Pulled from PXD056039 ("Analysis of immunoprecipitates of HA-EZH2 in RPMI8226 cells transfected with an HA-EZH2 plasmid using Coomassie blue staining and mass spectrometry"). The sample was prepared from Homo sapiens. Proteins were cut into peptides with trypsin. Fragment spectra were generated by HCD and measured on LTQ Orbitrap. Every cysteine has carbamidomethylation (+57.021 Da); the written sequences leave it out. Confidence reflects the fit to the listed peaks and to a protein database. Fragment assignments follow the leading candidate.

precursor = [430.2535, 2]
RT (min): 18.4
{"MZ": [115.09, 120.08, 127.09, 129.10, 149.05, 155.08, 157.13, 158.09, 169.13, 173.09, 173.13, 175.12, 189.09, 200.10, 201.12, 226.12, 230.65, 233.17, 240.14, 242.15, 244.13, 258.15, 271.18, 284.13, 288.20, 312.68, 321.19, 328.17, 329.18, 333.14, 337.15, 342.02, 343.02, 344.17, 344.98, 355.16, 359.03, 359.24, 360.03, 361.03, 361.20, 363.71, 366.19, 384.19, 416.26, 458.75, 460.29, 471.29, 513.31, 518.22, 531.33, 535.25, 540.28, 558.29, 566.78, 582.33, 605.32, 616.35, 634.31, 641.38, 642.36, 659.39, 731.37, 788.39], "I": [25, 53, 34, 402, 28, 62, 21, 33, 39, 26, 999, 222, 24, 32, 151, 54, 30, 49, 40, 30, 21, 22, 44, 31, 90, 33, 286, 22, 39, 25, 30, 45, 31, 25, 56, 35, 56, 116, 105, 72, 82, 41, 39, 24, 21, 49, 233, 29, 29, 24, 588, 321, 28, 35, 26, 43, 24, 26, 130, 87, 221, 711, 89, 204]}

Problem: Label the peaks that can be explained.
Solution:
y1 +R: 175.12
y2 +L: 288.20
y3 +A: 359.24
y4 +T: 460.29
y4 2+: 230.65
y5 +A: 531.33
y6 +Q: 659.39
b2 +SL: 201.12
b3 +Q: 329.18
y1-NH3: 158.09
y2-NH3: 271.18
y5-H2O: 513.31
y6-H2O: 641.38
y6-NH3: 642.36
y6-H2O 2+: 321.19
a2: 173.13
int(AT-H2O): 155.08
int(AT): 173.09
int(QA): 200.10
int(ATA-H2O): 226.12
int(LQ): 242.15
int(ATA): 244.13

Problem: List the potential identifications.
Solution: SLQATALR 99%

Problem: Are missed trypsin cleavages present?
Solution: No missed sites.

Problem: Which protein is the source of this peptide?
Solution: Testis-expressed protein 10 (TEX10, Q9NXF1), residues 591 to 598.

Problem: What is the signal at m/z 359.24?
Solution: The signal at m/z 359.24 is annotated y3: the last 3 residues (ALR), charge 1+.